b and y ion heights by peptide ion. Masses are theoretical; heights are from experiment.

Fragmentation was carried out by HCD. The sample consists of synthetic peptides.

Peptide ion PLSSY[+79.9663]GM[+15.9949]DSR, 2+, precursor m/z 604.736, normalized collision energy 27
175.119 9 y1
211.144 68 b2
262.151 71 y2
298.176 24 b3
456.152 4 y7²⁺
499.668 16 y8²⁺
524.213 4 y4
556.210 12 y9²⁺
581.235 12 y5
628.238 4 b5
824.264 8 y6
911.296 24 y7
947.322 18 b8
998.328 100 y8
1111.413 15 y9

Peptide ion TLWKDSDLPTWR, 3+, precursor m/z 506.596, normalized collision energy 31
175.119 14 y1
215.139 21 b2
280.153 47 y4²⁺
336.695 1 y5²⁺
361.198 8 y2
401.218 2 b3
423.703 2 b7²⁺
462.246 27 y3
559.299 100 y4
644.340 5 b5
652.325 12 y10²⁺
672.383 7 y5
708.867 1 y11²⁺
731.372 4 b6
787.410 2 y6
846.399 34 b7
874.442 4 y7
959.483 3 b8
989.469 13 y8
1117.564 1 y9

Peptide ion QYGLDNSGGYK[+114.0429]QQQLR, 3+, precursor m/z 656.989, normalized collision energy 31
175.119 32 y1
288.203 26 y2
292.129 11 b2
336.693 7 y5²⁺
349.151 6 b3
416.262 36 y3
457.762 13 y6²⁺
539.294 20 y7²⁺
544.320 64 y4
567.804 17 y8²⁺
596.315 20 y9²⁺
639.831 31 y10²⁺
672.379 100 y5
696.853 16 y11²⁺
754.366 27 y12²⁺
810.908 13 y13²⁺
839.419 29 y14²⁺
914.517 37 y6
920.950 7 y15²⁺
1077.580 16 y7
1134.601 17 y8
1191.623 20 y9
1278.655 8 y10

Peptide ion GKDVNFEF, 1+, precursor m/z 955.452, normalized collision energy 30
186.124 42 b2
295.129 10 y2
301.151 81 b3
400.219 100 b4
514.262 34 b5
661.330 54 b6
790.373 42 b7